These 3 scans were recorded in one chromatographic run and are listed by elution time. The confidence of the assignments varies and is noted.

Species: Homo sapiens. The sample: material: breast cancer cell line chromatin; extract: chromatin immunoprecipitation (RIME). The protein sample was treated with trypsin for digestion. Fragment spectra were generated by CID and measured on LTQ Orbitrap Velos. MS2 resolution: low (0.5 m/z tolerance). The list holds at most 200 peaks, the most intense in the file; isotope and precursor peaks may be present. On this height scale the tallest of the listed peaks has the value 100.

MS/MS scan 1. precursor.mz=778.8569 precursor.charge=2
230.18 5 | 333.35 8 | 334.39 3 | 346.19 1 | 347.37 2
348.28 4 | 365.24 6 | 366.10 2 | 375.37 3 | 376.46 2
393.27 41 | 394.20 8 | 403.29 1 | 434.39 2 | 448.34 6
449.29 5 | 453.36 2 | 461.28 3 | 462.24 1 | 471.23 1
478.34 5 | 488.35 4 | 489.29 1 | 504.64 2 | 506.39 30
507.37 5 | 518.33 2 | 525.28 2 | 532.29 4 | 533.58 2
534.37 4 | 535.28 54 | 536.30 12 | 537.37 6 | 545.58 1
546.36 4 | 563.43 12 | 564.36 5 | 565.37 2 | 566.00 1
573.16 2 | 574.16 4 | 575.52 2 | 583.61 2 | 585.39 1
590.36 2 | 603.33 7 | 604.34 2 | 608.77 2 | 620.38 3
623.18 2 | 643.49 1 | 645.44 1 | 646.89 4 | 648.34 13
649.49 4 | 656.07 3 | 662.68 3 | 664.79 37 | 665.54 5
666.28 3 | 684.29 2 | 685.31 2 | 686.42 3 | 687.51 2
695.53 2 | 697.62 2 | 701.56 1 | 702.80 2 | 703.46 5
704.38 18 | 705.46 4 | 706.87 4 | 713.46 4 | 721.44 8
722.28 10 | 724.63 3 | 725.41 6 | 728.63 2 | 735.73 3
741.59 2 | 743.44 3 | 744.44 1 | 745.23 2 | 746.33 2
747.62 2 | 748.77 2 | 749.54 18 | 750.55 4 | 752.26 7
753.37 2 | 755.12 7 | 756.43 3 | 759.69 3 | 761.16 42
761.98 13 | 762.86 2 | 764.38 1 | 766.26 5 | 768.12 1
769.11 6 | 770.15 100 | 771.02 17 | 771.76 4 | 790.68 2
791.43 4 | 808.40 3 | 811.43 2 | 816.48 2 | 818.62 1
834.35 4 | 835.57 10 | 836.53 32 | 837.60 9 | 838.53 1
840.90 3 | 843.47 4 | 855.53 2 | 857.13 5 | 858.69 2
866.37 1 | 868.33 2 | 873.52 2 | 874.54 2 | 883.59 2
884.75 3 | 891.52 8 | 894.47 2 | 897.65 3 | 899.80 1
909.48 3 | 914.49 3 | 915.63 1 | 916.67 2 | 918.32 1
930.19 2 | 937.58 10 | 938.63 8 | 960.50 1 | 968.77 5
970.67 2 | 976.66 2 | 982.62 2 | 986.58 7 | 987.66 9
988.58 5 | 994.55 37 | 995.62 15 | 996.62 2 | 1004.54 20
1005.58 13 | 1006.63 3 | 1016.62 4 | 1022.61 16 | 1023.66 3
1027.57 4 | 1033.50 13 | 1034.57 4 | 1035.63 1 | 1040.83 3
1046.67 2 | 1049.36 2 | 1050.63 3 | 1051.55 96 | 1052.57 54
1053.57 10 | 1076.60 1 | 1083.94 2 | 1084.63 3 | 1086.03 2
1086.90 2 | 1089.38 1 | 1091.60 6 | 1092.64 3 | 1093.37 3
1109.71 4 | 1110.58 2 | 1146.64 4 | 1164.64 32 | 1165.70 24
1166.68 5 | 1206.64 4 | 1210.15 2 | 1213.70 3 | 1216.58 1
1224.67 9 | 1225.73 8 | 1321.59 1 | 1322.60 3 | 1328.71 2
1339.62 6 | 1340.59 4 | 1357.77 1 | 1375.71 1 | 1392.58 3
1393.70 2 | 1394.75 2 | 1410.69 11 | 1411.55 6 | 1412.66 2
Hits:
1. DNYLGGTSTISDN(+0.98)AK - firm, 98%
Calculated monoisotopic mass: 1555.7002 Da | Explained intensity: 65% | Source protein: Androgen receptor (AR, P10275) | Protein positions: 223-237
Interpreted peaks:
y3 +N(+0.98)AK 333.35
y4 +D 448.34
y5 +S 535.28
y6 +I 648.34
y7 +T 749.54
y8 +S 836.53
y9 +T 937.58
y10 +G 994.55
y11 +G 1051.55
y12 +L 1164.64
y13++ +Y 664.79
b2 +DN 230.18
b3 +Y 393.27
b4 +L 506.39
b5 +G 563.43
b6 +G 620.38
b7 +T 721.44
b8 +S 808.40
b9 +T 909.48
b10 +I 1022.61
b11 +S 1109.71
b12 +D 1224.67
b13 +N(+0.98) 1339.62
b14 +A 1410.69
y5-NH3 518.33
y11-H2O 1033.50
y12-H2O 1146.64
b4-H2O 488.35
b5-NH3 546.36
b6-NH3 603.33
b7-H2O 703.46
b7-NH3 704.38
b8-NH3 791.43
b9-H2O 891.52
b10-H2O 1004.54
b11-H2O 1091.60
b12-H2O 1206.64
b13-NH3 1322.60
a3 365.24
a4 478.34
precursor-H2O++ 770.15
b3 13C 394.20
b4 13C 507.37
y5 13C 536.30
b5 13C 564.36
b6-NH3 13C 604.34
y6 13C 649.49
b7-NH3 13C 705.46
y7 13C 750.55
y8 13C 837.60
y10 13C 995.62
b10 13C 1023.66
y11 13C 1052.57
b11 13C 1110.58
y12 13C 1165.70
b12 13C 1225.73
b13 13C 1340.59
b14 13C 1411.55

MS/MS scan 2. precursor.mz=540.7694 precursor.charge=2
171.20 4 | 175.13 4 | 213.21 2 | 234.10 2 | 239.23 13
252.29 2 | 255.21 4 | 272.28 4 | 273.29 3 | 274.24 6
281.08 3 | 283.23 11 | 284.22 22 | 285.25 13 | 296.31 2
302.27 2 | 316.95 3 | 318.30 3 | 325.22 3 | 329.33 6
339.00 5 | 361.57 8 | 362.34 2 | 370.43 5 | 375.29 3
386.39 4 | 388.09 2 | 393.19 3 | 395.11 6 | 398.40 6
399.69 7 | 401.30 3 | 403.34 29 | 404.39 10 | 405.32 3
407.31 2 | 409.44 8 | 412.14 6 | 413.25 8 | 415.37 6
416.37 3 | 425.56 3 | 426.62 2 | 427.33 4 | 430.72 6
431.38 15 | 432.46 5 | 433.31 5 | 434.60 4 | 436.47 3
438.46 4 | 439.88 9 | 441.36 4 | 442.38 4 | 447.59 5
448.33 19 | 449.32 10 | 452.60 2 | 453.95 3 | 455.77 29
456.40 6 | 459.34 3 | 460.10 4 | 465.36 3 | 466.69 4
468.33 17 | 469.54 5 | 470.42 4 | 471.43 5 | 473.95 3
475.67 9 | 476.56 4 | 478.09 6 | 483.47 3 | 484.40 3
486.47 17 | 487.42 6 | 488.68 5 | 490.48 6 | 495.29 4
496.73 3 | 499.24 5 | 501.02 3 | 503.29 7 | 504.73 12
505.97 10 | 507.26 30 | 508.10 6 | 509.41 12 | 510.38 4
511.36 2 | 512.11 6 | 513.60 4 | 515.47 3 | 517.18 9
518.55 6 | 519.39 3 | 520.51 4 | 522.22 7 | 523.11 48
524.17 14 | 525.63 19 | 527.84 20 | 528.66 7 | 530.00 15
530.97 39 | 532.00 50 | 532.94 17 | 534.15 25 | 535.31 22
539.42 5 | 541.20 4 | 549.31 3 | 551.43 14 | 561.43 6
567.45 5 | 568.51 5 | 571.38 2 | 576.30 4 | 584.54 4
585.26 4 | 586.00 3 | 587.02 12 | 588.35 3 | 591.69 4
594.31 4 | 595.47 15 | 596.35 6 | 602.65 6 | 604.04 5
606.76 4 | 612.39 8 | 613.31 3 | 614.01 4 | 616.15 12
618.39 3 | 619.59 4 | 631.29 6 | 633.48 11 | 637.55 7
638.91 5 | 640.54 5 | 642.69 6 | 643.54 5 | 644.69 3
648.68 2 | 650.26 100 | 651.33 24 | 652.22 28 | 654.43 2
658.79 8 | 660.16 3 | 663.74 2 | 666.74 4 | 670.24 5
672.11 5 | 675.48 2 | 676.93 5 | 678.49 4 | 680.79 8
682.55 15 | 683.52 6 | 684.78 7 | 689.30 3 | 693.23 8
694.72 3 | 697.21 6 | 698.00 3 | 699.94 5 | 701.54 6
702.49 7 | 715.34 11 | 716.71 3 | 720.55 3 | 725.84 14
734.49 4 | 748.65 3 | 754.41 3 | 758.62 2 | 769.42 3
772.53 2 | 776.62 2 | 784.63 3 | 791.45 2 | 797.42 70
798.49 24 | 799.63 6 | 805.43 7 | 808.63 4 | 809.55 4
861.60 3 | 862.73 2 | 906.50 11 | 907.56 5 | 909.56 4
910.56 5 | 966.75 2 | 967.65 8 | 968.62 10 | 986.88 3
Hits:
1. IGLFN(+0.98)SSADR - firm, 99%
Calculated monoisotopic mass: 1079.5247 Da | Explained intensity: 28% | Source protein: Glycogen [starch] synthase, muscle (GYS1, P13807) | Protein positions: 463-472
Interpreted peaks:
y4 448.33
y5 +S 535.31
y6 +N(+0.98) 650.26
y7 +F 797.42
y8++ +L 455.77
y9 +G 967.65
b2 +IG 171.20
b3 +L 284.22
b4 +F 431.38
b6 +N(+0.98)S 633.48
b8 +SA 791.45
b9 +D 906.50
a4 403.34
precursor-H2O++ 532.00
b4 13C 432.46
y6 13C 651.33
y7 13C 798.49
b9 13C 907.56

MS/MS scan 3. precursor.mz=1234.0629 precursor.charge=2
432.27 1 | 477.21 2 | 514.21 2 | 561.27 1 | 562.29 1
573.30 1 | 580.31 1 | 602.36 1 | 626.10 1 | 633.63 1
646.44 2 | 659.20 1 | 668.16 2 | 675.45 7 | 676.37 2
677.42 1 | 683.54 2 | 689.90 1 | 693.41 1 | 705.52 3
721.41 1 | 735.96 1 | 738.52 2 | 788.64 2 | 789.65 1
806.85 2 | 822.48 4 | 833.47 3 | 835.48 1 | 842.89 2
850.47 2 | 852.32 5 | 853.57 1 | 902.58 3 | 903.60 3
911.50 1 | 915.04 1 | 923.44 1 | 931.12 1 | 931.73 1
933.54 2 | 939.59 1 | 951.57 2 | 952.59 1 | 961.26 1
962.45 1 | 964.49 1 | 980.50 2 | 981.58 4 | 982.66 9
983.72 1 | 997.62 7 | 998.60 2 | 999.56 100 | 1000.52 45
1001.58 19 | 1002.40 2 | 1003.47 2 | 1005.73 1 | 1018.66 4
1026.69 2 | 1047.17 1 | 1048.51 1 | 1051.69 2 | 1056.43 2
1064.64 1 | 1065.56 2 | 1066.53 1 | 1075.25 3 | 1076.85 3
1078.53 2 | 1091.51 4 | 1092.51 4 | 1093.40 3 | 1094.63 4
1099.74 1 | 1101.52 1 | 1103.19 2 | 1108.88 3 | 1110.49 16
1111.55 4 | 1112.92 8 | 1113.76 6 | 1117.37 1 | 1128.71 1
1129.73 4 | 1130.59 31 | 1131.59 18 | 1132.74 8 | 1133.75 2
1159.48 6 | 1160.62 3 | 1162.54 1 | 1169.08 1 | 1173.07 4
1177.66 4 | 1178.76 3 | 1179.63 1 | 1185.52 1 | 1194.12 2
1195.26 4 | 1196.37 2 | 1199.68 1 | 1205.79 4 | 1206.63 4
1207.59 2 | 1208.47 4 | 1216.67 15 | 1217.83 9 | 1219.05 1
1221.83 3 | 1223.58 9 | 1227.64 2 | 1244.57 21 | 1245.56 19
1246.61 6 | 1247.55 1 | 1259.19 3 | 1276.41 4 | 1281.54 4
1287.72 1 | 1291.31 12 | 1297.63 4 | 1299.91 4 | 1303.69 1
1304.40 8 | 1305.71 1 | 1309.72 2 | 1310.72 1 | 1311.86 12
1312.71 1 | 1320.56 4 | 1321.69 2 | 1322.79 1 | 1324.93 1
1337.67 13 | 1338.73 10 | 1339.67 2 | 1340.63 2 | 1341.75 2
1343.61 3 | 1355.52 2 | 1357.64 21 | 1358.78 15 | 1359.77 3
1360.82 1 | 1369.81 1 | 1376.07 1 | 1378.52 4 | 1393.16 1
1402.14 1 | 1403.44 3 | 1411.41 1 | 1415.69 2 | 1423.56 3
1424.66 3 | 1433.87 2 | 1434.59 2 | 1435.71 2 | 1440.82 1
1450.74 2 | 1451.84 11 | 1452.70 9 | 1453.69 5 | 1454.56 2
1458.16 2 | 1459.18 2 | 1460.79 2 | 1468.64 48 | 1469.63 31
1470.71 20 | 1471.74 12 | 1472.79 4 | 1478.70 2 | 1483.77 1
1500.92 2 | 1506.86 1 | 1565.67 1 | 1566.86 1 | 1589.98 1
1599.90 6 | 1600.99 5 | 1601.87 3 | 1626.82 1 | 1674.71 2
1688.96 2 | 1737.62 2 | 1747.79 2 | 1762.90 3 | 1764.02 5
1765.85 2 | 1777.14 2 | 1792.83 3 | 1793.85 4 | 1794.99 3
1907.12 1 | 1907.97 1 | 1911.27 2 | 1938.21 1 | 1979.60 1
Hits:
1. DQQS(+27.99)AFYEILNMPNLNEEQR - tentative, 55%
2. (+27.99)-DQQSAFYEILNMPNLNEEQR - speculative, 30%
Too few site-determining ions to place the modification firmly.
Source protein: Immunoglobulin G-binding protein A (spa, P38507) | Protein positions: 103-122
Interpreted peaks under the best match:
y5 675.45
y7 +NL 902.58
y8 +P 999.56
y9 +M 1130.59
y10 +N 1244.57
y11 +L 1357.64
y12 +I 1470.71
y13 +E 1599.90
y14 +Y 1762.90
y18++ 1112.92
b9 1110.49
b10 +L 1223.58
b11 +N 1337.67
b12 +M 1468.64
b15 +PNL 1792.83
y8-H2O 981.58
b9-H2O 1092.51
b10-NH3 1206.63
b11-NH3 1320.56
y5 13C 676.37
y8 13C 1000.52
b9 13C 1111.55
y9 13C 1131.59
b10-NH3 13C 1207.59
y10 13C 1245.56
b11-NH3 13C 1321.69
b11 13C 1338.73
y11 13C 1358.78
b12 13C 1469.63
y12 13C 1471.74
y13 13C 1600.99